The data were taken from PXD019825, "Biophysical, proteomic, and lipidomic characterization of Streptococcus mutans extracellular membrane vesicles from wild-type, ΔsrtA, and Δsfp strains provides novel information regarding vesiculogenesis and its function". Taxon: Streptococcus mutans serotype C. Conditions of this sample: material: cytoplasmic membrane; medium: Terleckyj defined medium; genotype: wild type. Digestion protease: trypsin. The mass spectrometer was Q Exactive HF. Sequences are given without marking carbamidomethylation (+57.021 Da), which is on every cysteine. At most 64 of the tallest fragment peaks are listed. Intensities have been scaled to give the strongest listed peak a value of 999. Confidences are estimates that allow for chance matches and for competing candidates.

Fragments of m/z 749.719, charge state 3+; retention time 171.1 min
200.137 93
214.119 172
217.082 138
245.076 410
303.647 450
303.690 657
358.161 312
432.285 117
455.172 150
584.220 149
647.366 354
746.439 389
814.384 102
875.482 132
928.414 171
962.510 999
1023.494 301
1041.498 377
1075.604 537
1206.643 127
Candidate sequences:
1) EDLDEIVNLMLSEVNTTLAK (near certain)
Chemical formula: C96H163N23O36S
Theoretical neutral mass: 2246.1352 Da
Intensity explained: 82%
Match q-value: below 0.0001
Neutral mass: 2246.135 Da
Residues whose order the peaks leave open: E1-D2, D4-V7, N15-T16, T17-K20
Annotated peaks: 962.51 y(9); 1075.60 y(10); 245.08 b(2); 746.44 y(7); 1041.50 b(9); 647.37 y(6); 358.16 b(3); 1023.49 b(9)-H2O; 214.12 internal VN; 928.41 b(8); 455.17 b(4)-H2O; 584.22 b(5)-H2O; 217.08 a(2); 875.48 y(8); 1206.64 y(11); 432.29 y(4); 814.38 b(7); 200.14 y(2)-H2O